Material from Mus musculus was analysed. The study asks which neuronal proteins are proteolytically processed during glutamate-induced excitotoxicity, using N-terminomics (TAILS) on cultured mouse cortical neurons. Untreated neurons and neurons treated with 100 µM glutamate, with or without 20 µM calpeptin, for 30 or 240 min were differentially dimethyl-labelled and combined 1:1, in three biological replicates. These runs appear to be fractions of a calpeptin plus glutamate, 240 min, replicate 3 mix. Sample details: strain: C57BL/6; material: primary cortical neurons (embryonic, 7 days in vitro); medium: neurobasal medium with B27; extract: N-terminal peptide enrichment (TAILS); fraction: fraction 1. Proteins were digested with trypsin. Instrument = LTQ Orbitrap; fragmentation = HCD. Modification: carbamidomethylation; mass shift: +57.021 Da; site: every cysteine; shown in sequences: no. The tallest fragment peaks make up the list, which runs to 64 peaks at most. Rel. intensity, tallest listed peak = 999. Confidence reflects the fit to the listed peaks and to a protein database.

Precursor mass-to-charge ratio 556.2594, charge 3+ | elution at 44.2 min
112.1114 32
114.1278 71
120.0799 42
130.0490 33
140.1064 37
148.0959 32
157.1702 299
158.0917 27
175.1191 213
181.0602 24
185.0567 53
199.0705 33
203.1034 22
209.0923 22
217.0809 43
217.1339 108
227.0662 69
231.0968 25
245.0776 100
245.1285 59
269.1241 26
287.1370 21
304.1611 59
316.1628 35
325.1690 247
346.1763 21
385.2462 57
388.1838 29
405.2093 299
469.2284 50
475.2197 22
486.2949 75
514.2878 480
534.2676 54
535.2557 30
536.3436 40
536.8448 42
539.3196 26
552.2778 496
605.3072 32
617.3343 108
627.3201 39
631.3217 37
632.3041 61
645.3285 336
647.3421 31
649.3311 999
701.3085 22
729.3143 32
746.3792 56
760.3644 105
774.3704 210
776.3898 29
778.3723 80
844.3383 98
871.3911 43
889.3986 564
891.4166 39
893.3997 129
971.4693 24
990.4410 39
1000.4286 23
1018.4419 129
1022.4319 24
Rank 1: (+28.03)-K(+28.03)AEEMEDEPFTER
Certainty: 0.90
Modifications: dimethylation on the N-terminus and dimethylation on K1
Precursor error: +0.5 ppm
Matched intensity: 87%
Species: Mus musculus
Fragment matches: y1 at 175.1191; y2 at 304.1611; y3 at 405.2093; y4 at 552.2778; y5 at 649.3311; y5²⁺ at 325.1690; y6 at 778.3723; y7 at 893.3997; b3 at 385.2462; b4 at 514.2878; b5 at 645.3285; b6 at 774.3704; b7 at 889.3986; b8 at 1018.4419; y1-NH3 at 158.0917; y2-NH3 at 287.1370; y3-NH3 at 388.1838; y4-H2O at 534.2676; y4-NH3 at 535.2557; y5-H2O at 631.3217; y5-NH3 at 632.3041; y5-H2O²⁺ at 316.1628; y6-H2O at 760.3644; b5-H2O at 627.3201; b7-H2O at 871.3911; b8-H2O at 1000.4286; a1 at 157.1702; a4 at 486.2949; a5 at 617.3343; a6 at 746.3792; a8 at 990.4410; int. TE-CO at 203.1034; int. ED-CO at 217.0809; int. PF-CO at 217.1339; int. ED-H2O at 227.0662; int. TE at 231.0968; int. ED at 245.0776; int. PF at 245.1285; int. PFT at 346.1763; int. EPFT at 475.2197; imm. F at 120.0799